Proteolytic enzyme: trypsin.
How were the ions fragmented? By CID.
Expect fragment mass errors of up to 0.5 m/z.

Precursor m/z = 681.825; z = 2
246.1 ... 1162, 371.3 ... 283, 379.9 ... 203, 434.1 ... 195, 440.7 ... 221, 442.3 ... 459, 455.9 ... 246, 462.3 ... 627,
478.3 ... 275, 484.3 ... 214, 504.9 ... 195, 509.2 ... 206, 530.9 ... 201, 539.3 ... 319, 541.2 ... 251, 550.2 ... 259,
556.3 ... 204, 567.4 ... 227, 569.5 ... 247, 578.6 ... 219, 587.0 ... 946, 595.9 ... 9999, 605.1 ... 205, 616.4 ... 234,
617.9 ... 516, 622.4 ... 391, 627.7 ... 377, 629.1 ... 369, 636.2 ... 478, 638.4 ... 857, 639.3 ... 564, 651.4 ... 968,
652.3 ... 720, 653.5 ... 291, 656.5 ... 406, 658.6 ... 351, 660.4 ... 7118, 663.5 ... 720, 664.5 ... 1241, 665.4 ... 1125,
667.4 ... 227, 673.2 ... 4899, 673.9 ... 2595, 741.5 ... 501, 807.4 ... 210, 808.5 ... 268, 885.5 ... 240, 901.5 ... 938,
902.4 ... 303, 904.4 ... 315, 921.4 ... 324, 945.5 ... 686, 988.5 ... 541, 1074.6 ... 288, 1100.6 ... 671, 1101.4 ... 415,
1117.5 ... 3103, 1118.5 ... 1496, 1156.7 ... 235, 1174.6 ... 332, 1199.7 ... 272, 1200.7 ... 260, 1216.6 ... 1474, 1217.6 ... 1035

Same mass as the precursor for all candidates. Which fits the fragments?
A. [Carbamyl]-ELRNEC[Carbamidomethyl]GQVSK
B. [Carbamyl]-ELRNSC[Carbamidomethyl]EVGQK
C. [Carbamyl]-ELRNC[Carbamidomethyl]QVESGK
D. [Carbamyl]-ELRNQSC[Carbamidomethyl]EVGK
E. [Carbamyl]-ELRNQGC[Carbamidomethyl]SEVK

Option E. Matched b and y ions stand at 8 for A, 7 for B, 7 for C, 8 for D and 15 for E.

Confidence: 90%
Fragment ions: 246.1 (y2), 442.3 (b3), 462.3 (y4), 556.3 (b4), 587.0 (y10-H2O++), 595.9 (y10++), 622.4 (y5), 667.4 (b5-NH3), 673.2 (precursor-H2O++), 741.5 (b6), 807.4 (y7), 901.5 (b7), 902.4 (b7 isotope), 904.4 (y8-NH3), 921.4 (y8), 988.5 (b8), 1117.5 (b9), 1118.5 (b9 isotope), 1216.6 (b10), 1217.6 (b10 isotope)